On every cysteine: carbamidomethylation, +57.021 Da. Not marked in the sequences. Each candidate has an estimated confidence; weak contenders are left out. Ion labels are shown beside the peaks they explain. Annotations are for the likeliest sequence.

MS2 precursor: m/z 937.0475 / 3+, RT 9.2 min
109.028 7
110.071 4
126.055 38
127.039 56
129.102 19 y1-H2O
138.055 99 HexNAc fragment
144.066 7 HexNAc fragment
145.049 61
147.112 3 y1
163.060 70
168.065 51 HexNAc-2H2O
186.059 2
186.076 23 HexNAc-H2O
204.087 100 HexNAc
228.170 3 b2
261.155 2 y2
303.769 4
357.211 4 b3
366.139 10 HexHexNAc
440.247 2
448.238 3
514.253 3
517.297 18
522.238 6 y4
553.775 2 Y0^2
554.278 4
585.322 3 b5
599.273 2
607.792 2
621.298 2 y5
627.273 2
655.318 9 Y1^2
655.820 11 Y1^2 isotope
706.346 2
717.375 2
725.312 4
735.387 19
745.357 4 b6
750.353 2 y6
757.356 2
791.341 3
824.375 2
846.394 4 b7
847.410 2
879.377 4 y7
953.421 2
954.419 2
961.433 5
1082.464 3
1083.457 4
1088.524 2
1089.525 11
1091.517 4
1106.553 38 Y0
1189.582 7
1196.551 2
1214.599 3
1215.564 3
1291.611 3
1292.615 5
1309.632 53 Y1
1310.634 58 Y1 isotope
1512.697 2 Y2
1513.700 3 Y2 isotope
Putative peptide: VKEEVCTN[Glycan:HexNAc2Hex8]K
Est. probability: 0.90
Chemical formula: C109H185N15O67S
Backbone bonds with an ion: 7 of 8
Source protein: RE12410p (Dmel\CG10911, Q7JW48)
Protein positions: 157-165
Taxon: Drosophila melanogaster
Measured neutral mass: 2808.121 Da
Order not fixed by the main ion series: V1-K2

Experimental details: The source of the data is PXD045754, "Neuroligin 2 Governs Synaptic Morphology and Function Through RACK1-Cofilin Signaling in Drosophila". Organism of origin: Drosophila melanogaster. The study asks how Drosophila Neuroligin 2 (DNlg2) controls F-actin assembly at the neuromuscular junction. Mass spectrometry was used to find DNlg2-interacting proteins. One experiment used GFP-Trap pull-down of EGFP-tagged DNlg2 against a GFP-only control. The other used GST pull-downs of the extracellular and intracellular DNlg2 fragments incubated with adult fly head lysate. Peptides were produced with trypsin as the protease. The instrument in this experiment was Q Exactive; ions were fragmented by HCD.